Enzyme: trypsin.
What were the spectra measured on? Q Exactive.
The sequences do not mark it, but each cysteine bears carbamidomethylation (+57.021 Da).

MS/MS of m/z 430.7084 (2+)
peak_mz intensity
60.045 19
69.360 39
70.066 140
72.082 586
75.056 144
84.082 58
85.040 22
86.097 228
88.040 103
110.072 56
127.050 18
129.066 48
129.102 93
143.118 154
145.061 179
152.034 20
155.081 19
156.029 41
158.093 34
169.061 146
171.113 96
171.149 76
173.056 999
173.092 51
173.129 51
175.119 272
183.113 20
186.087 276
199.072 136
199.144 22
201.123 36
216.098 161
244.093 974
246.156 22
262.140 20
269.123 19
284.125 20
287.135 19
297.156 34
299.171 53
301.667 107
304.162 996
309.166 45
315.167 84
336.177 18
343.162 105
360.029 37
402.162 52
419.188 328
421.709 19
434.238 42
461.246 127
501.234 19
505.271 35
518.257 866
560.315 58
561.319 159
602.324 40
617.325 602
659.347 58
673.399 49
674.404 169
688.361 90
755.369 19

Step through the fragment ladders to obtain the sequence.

The precursor ion (m/z 430.7084, charge 2+) has a neutral mass of 859.402 Da.

Starting from water plus a proton (19.018), the y series reads from the C-terminus:
y1 175.119: +156.101 = R
y2 304.162: +129.043 = E
y3 419.188: +115.026 = D
y4 518.257: +99.069 = V
y5 617.325: +99.068 = V
y6 688.361: +71.036 = A
Taking the last y ion from MH+ leaves 172.05 = a gap that fits D + G (order open)

b ions read from the N-terminal end; the starting point is a proton (1.007):
b2 173.056: +172.049 = a gap that fits D + G (order open)
b3 244.093: +71.037 = A
b4 343.162: +99.069 = V

So far the sequence reads [172.049]AVVDER, with masses in place of the unread parts.

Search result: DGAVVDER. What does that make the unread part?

Gap 172.049 -> DG (172.048)
Peptide mass: 859.404 Da (calculated).

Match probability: 99%
Peak assignments:
* 175.119 = y1 +R
* 304.162 = y2 +E
* 419.188 = y3 +D
* 518.257 = y4 +V
* 617.325 = y5 +V
* 309.166 = y5(2+)
* 688.361 = y6 +A
* 173.056 = b2 +DG
* 244.093 = b3 +A
* 343.162 = b4 +V
* 158.093 = y1-NH3
* 287.135 = y2-NH3
* 402.162 = y3-NH3
* 501.234 = y4-NH3
* 88.040 = a1
* 145.061 = a2
* 216.098 = a3
* 315.167 = a4
* 129.066 = int GA
* 143.118 = int AV-CO
* 171.113 = int AV
* 171.149 = int VV-CO
* 199.144 = int VV
* 72.082 = imm(V)